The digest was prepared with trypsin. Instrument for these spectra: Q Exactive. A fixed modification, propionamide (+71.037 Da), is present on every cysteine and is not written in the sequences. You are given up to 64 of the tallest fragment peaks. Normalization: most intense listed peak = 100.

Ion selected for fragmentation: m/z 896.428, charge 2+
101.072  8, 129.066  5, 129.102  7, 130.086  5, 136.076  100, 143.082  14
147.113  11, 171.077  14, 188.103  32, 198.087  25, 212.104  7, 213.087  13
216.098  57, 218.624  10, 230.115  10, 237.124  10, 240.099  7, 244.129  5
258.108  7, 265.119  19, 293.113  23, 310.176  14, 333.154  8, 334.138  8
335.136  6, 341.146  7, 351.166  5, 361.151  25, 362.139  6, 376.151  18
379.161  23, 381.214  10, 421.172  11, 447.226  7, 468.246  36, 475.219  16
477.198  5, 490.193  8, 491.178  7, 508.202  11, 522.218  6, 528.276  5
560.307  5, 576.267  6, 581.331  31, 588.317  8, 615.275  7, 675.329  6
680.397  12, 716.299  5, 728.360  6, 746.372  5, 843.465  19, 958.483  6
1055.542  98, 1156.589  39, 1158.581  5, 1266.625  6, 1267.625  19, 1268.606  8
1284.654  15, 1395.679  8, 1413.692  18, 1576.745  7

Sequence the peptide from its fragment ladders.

Since the precursor at m/z 896.428 has charge 2+, its neutral mass is 1790.841 Da.

Starting from water plus a proton (19.018), the y series reads from the C-terminus:
y1 147.113: +128.095 = K
y2 310.176: +163.063 = Y
y3 381.214: +71.038 = A
y4 468.246: +87.032 = S
y5 581.331: +113.085 = L/I
y6 680.397: +99.066 = V
y7 843.465: +163.068 = Y
y8 958.483: +115.018 = D
y9 1055.542: +97.059 = P
y10 1156.589: +101.047 = T
y11 1284.654: +128.065 = Q
y12 1413.692: +129.038 = E
y13 1576.745: +163.053 = Y
Beyond the last y ion, up to the whole peptide (MH+): 215.10 = maybe N + T, or Q + S; order not shown

b series, reading in from the N-terminus, initial value a proton (1.007):
b2 216.098: +215.091 = maybe N + T, or Q + S; order not shown
b3 379.161: +163.063 = Y
b4 508.202: +129.041 = E

Putting the steps together: (215.091 Da)YEQTPDYVLSAYK. This is not a full sequence. L stands for leucine or isoleucine, which have the same mass.

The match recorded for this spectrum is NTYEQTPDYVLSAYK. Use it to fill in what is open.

Gap 215.091 -> NT (215.091)
Calculated mass 1790.836 Da; observed 1790.841 Da.

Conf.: secure
Peak assignments: y1 at 147.113, y2 at 310.176, y3 at 381.214, y4 at 468.246, y5 at 581.331, y6 at 680.397, y7 at 843.465, y8 at 958.483, y9 at 1055.542, y9^2 at 528.276, y10 at 1156.589, y11 at 1284.654, y12 at 1413.692, y13 at 1576.745, b2 at 216.098, b3 at 379.161, b4 at 508.202, y1-H2O at 129.102, y1-NH3 at 130.086, y11-NH3 at 1267.625, y12-H2O at 1395.679, b2-H2O at 198.087, b3-H2O at 361.151, b3-NH3 at 362.139, b4-H2O at 490.193, b4-NH3 at 491.178, a2 at 188.103, a3 at 351.166, int(QT-H2O) at 212.104, int(PD) at 213.087, int(QT) at 230.115, int(TY-CO) at 237.124, int(EQ-H2O) at 240.099, int(EQ) at 258.108, int(TY) at 265.119, int(YE) at 293.113, int(PDY) at 376.151, int(YEQ) at 421.172, int(PDYV) at 475.219, int(TPDY) at 477.198, int(TYEQ) at 522.218, immonium Q at 101.072, immonium Y at 136.076